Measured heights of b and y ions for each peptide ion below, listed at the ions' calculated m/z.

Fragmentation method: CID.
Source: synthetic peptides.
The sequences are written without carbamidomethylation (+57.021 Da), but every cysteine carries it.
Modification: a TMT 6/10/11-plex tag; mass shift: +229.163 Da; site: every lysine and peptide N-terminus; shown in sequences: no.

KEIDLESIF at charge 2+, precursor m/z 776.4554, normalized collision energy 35
472.794 / 610 b4^2
529.337 / 120 b5^2
587.428 / 20 b1
593.858 / 550 b6^2
637.374 / 1000 b7^2
693.916 / 530 b8^2
716.471 / 20 b2
829.555 / 20 b3
944.582 / 60 b4
1057.666 / 30 b5
1186.708 / 40 b6
1273.740 / 30 b7

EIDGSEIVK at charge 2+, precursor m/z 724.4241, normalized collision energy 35
359.213 / 392 b1
376.276 / 569 y1
431.266 / 98 y6^2
472.297 / 235 b2
475.344 / 373 y2
545.321 / 59 y8^2
587.324 / 1000 b3
588.428 / 471 y3
644.345 / 921 b4
717.471 / 98 y4
731.377 / 39 b5
804.503 / 667 y5
860.420 / 412 b6
861.524 / 921 y6
973.504 / 353 b7
976.551 / 353 y7
1072.572 / 529 b8
1089.635 / 294 y8

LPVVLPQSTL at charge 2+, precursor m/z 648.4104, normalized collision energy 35
233.150 / 10 y2
320.182 / 10 y3
343.254 / 90 b1
539.375 / 110 b3
545.293 / 840 y5
638.444 / 300 b4
658.377 / 280 y6
751.528 / 1000 b5
757.445 / 110 y7
953.567 / 110 y9
976.639 / 50 b7
1063.671 / 20 b8

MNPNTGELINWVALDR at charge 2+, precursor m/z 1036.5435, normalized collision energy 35
361.211 / 240 b1
403.230 / 30 y3
474.267 / 190 y4
475.254 / 690 b2
572.306 / 90 b3
573.336 / 120 y5
686.349 / 200 b4
750.894 / 110 y13^2
759.415 / 260 y6
787.397 / 180 b5
799.420 / 40 y14^2
844.418 / 90 b6
856.442 / 90 y15^2
873.458 / 380 y7
973.461 / 510 b7
986.542 / 240 y8
1086.545 / 370 b8
1099.626 / 400 y9
1199.629 / 390 b9
1228.668 / 90 y10
1285.690 / 410 y11
1313.672 / 280 b10
1386.738 / 250 y12
1499.751 / 140 b11
1500.781 / 190 y13
1597.833 / 1000 y14
1598.820 / 890 b12
1669.857 / 80 b13
1711.876 / 360 y15
1782.941 / 40 b14
1897.968 / 380 b15

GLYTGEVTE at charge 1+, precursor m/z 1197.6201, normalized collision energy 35
400.276 / 80 b2
563.339 / 180 b3
664.387 / 160 b4
721.408 / 120 b5
798.352 / 10 y7
850.451 / 1000 b6
949.519 / 830 b7
1050.567 / 430 b8